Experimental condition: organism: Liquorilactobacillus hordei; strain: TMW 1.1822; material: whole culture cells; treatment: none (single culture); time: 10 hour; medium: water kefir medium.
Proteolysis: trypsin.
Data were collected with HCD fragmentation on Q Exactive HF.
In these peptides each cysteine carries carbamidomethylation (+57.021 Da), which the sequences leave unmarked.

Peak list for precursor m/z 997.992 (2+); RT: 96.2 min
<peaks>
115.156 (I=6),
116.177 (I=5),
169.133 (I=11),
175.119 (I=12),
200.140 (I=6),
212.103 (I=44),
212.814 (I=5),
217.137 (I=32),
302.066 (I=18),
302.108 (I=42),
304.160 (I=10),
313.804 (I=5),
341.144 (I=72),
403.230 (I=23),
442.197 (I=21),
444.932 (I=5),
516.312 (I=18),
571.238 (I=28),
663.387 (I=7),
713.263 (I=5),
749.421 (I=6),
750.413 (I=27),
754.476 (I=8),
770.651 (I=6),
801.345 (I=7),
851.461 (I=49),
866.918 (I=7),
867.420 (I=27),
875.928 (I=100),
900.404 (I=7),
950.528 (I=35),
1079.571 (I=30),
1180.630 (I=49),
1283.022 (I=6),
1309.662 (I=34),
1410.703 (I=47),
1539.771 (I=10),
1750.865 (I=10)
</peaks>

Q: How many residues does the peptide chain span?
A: It has 17 residues.

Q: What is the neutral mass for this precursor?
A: 1993.969 Da, where the mass equals 2 times (m/z − 1.00728).

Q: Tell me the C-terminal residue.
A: R = arginine.

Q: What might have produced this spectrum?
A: IMPNETETEVTSFIVER
Estimated confidence: 0.99

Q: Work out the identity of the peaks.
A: {"175.119": "y(1)", "304.160": "y(2)", "403.230": "y(3)", "516.312": "y(4)", "663.387": "y(5)", "750.413": "y(6)", "851.461": "y(7)", "950.528": "y(8)", "1079.571": "y(9)", "1180.630": "y(10)", "1309.662": "y(11)", "1410.703": "y(12)", "1539.771": "y(13)", "1750.865": "y(15)", "875.928": "y(15)++", "866.918": "y(15)-H2O++", "867.420": "y(15)-NH3++", "217.137": "a(2)", "212.103": "internal-PN", "341.144": "internal-PNE", "571.238": "internal-PNETE"}

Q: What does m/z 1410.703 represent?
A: The identity of the m/z 1410.703 peak is y(12): the last 12 residues (TETEVTSFIVER), charge 1+.

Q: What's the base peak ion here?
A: Identity of m/z 875.928: y(15)++ - the last 15 residues (PNETETEVTSFIVER), charge 2+.